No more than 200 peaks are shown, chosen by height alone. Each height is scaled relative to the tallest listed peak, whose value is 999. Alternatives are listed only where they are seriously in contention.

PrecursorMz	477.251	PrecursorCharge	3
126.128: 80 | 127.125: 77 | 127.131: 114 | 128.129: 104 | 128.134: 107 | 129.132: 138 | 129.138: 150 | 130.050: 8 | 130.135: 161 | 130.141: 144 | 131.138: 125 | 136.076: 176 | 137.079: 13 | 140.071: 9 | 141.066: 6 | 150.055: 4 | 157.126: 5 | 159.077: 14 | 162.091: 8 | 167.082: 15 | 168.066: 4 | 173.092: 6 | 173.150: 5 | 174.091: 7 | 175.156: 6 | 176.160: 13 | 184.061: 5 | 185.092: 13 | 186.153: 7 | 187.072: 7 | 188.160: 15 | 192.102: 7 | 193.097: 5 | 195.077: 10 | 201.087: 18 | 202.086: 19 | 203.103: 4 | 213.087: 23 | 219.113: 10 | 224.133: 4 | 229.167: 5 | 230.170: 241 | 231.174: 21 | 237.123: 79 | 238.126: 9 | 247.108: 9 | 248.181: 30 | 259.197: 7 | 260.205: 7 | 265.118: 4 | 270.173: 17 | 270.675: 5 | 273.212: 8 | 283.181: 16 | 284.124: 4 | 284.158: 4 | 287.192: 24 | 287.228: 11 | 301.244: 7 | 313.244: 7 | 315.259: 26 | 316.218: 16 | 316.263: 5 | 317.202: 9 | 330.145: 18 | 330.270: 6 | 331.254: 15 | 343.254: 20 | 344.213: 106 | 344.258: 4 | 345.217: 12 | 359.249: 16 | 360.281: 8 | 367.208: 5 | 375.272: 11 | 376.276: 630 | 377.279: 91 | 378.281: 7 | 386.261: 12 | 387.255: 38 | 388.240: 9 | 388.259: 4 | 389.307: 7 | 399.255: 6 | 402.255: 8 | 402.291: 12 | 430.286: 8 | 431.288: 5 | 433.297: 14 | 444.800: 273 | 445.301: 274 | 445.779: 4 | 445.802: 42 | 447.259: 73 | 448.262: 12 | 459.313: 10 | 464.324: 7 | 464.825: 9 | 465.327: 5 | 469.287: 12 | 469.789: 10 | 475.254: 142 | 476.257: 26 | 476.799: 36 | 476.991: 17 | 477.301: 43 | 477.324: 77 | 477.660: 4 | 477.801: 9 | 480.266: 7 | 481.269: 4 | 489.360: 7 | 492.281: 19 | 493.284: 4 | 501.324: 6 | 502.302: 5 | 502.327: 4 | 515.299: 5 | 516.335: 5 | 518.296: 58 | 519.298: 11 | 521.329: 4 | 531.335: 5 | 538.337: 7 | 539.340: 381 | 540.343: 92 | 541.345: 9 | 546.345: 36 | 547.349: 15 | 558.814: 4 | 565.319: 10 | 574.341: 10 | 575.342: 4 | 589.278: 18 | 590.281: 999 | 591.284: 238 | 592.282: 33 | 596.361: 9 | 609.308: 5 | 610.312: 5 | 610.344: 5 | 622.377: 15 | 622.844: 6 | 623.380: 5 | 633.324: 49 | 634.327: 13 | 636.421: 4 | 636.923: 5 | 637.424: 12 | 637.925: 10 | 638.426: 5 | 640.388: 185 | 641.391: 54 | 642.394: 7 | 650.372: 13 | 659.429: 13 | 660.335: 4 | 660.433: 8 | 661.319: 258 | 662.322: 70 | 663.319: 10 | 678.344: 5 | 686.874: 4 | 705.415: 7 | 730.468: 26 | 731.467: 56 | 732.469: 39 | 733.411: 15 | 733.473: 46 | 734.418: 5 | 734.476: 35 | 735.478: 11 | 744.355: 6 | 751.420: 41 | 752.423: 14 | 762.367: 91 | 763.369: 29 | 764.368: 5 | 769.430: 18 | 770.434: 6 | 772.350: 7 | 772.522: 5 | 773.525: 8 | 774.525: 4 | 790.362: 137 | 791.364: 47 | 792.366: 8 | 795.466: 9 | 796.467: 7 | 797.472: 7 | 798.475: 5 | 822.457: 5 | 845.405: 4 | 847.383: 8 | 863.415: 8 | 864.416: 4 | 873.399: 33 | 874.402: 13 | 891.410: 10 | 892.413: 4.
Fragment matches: 376.28 = y1 +K[+229.1629], 539.34 = y2 +Y, 270.17 = y2++, 640.39 = y3 +T, 769.43 = y4 +E, 287.19 = b1 +[+229.1629]-G, 344.21 = b2 +G, 475.25 = b3 +M, 590.28 = b4 +D, 661.32 = b5 +A, 790.36 = b6 +E, 891.41 = b7 +T, 359.25 = y1-NH3, 521.33 = y2-H2O, 622.38 = y3-H2O, 751.42 = y4-H2O, 822.46 = y5-H2O, 772.35 = b6-H2O, 873.40 = b7-H2O, 259.20 = a1, 316.22 = a2, 447.26 = a3, 633.32 = a5, 762.37 = a6, 863.42 = a7, 159.08 = int(DA-CO), 173.09 = int(AE-CO), 187.07 = int(DA), 201.09 = int(AE), 237.12 = int(TY-CO), 247.11 = int(TY-H2O), 265.12 = int(TY), 136.08 = imm Y, 230.17 = intact tag, 126.13 = reporter ion, 127.13 = reporter ion, 127.13 = reporter ion, 128.13 = reporter ion, 128.13 = reporter ion, 129.13 = reporter ion, 129.14 = reporter ion, 130.14 = reporter ion, 130.14 = reporter ion, 131.14 = reporter ion, 137.08 = imm Y isotope, 231.17 = intact tag isotope, 238.13 = int(TY-CO) isotope, 270.68 = y2++ isotope, 345.22 = b2 isotope, 377.28 = y1 isotope, 378.28 = y1 2nd isotope, 448.26 = a3 isotope, 476.26 = b3 isotope, 540.34 = y2 isotope, 541.35 = y2 2nd isotope, 591.28 = b4 isotope, 592.28 = b4 2nd isotope, 623.38 = y3-H2O isotope, 634.33 = a5 isotope, 641.39 = y3 isotope, 642.39 = y3 2nd isotope, 662.32 = b5 isotope, 663.32 = b5 2nd isotope, 752.42 = y4-H2O isotope, 763.37 = a6 isotope, 764.37 = a6 2nd isotope, 770.43 = y4 isotope, 791.36 = b6 isotope, 792.37 = b6 2nd isotope, 864.42 = a7 isotope, 874.40 = b7-H2O isotope, 892.41 = b7 isotope
Best match: [+229.1629]-GGMDAETYK[+229.1629]
P(correct): 0.99
Also possible: none
Modifications: a TMT 6/10/11-plex tag on the N-terminus and a TMT 6/10/11-plex tag on K9; Molecular formula: C56[13C]8H102N12[15N]2O20S; Matched intensity: 74%; Backbone bonds with an ion: 8 of 8; Measured neutral mass: 1428.731 Da; Order not fixed by the main ion series: none

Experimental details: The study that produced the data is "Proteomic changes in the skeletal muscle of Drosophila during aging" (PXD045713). Species of origin: Drosophila melanogaster. The study asks how the skeletal muscle proteome of Drosophila changes with age, as part of work on the ubiquitin-conjugating enzyme UBE2D/eff in proteostasis. Thoraces from young (1-week) and old (8-week) male w1118 flies (5 biological replicates each) were TMT-labelled, pooled and fractionated, so every run holds all samples. Experimental condition: run type: fraction series; strain: w1118; material: thorax (skeletal muscle), male; mixed conditions: age 1 week and 8 weeks; fraction: 8. Peptides were produced with trypsin as the protease. Spectra were recorded on Orbitrap Fusion using HCD fragmentation.